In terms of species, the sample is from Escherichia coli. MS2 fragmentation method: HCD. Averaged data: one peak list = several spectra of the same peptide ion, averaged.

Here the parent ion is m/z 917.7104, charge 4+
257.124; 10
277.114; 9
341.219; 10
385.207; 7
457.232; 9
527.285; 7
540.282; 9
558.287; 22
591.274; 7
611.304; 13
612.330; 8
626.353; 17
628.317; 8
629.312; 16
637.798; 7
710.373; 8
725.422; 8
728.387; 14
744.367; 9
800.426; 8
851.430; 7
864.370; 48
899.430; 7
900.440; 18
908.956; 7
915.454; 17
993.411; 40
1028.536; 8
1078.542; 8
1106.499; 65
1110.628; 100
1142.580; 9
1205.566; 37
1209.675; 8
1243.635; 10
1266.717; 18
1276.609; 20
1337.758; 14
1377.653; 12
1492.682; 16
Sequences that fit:
* QQPGHEGVTQQTLTLTFN[Deamidated]SSGVLTNIDNKPALSGN - 85%
* something unlisted - 15%
Formula: C156H251N45O57; Calculated monoisotopic mass: 3666.8125 Da; Intensity explained: 21%; Source protein: Outer membrane protein assembly factor BamE (bamE, P0A937); Location: 79-113; Species: Escherichia coli; Residues the ladder does not order: P3-G21, V22-L23, N28-K29, P30-L32, S33-N35
Matched peaks: 277.114 y3+ | 558.287 y6+ | 800.426 y8+ | 915.454 y9+ | 1028.536 y10+ | 1142.580 y11+ | 1243.635 y12+ | 728.387 y14++ | 257.124 b2+ | 540.282 y6-H2O+ | 637.798 b12-NH3++ | 744.367 b14-H2O++ | 851.430 b16-H2O++